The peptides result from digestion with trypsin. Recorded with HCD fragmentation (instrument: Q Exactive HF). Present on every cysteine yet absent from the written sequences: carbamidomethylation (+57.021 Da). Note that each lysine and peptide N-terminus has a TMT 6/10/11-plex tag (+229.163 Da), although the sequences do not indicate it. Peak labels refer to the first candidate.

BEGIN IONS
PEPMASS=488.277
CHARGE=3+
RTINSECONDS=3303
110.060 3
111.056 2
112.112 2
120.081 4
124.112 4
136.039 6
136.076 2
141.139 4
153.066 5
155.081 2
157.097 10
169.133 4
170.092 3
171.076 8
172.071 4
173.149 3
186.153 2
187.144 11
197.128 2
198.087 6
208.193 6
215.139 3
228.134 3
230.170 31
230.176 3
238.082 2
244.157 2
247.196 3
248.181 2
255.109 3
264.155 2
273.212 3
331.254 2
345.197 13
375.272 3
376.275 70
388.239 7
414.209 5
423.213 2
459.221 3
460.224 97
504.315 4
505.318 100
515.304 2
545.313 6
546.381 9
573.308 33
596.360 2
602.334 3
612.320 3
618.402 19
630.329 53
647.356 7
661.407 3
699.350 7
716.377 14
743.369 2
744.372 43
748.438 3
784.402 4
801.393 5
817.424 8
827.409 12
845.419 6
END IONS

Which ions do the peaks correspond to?
int(GN) = 172.071, int(TL-CO) = 187.144, int(TL-H2O) = 197.128, int(TL) = 215.139, whole tag = 230.170, y2-H2O++ = 244.157, b1 = 345.197, y1 = 376.275, b2 = 460.224, y2 = 505.318, a3 = 545.313, b3 = 573.308, a4 = 602.334, b4-H2O = 612.320, y3 = 618.402, b4 = 630.329, a5 = 716.377, b5 = 744.372, a6 = 817.424, b6-H2O = 827.409, b6 = 845.419

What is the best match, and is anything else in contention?
1) DDLGNTLEK - 99%